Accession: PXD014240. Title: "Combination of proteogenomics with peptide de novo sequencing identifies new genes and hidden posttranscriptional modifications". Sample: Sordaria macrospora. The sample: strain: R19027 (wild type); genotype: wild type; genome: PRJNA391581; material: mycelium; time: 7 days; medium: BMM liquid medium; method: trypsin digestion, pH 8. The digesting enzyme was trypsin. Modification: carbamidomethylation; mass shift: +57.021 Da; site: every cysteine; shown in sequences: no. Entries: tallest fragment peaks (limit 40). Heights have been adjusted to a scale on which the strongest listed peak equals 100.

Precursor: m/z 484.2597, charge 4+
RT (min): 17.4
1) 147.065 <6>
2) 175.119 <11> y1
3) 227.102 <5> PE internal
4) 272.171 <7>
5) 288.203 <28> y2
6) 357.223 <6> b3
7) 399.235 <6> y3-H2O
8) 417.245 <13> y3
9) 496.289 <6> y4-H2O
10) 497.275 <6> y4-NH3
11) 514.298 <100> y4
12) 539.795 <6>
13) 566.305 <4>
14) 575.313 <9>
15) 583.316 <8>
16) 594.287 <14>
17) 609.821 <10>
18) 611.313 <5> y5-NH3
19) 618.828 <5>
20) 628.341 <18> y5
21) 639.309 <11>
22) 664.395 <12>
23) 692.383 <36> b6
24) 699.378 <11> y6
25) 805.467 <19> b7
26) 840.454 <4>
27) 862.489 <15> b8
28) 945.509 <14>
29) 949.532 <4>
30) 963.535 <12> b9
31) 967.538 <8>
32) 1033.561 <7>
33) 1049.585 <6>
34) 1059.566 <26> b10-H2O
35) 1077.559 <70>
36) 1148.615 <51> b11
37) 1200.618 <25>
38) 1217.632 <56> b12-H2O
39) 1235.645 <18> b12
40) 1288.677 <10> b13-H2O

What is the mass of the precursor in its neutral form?
The m/z less the proton mass (1.00728), all multiplied by 4, is 1933.010 Da.

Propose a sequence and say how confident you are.
TVRPTHLGTNASANPEIR (confident, 99%)